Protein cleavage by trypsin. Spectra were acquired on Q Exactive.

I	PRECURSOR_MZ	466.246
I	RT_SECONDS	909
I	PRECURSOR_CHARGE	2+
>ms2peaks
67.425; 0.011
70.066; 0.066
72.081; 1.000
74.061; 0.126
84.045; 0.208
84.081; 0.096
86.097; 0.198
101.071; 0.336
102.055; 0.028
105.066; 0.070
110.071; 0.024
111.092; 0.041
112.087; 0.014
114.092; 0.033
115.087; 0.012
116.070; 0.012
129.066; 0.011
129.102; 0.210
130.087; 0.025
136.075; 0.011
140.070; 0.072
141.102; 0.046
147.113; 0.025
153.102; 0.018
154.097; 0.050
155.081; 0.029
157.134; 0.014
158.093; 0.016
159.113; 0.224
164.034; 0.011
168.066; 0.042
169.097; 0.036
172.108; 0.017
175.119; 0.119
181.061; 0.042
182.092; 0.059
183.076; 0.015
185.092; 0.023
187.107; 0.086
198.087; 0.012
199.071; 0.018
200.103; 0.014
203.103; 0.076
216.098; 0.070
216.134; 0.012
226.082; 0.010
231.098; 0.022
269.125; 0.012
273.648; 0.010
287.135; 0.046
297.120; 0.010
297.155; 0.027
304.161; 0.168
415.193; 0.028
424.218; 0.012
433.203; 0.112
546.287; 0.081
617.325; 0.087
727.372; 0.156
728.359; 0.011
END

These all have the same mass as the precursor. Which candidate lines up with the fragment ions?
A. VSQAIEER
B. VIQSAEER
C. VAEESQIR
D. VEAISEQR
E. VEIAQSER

A. Ion matches (b and y): 7 for A, 3 for B, 1 for C, 1 for D and 2 for E.

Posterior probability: 99%
Peaks accounted for: 72.08: immonium V, 84.05: immonium E-H2O, 86.10: immonium L/I, 101.07: immonium Q, 102.06: immonium E, 112.09: immonium R-NH3, 158.09: y1-NH3, 159.11: a2, 169.10: b2-H2O, 172.11: QA-CO internal, 175.12: y1, 187.11: b2, 198.09: SQ-H2O internal, 200.10: QA internal, 216.10: SQ internal, 273.65: y4^2, 287.14: y2-NH3, 297.16: b3-H2O, 304.16: y2, 415.19: y3-H2O, 433.20: y3, 546.29: y4, 617.33: y5, 727.37: y6-H2O, 728.36: y6-NH3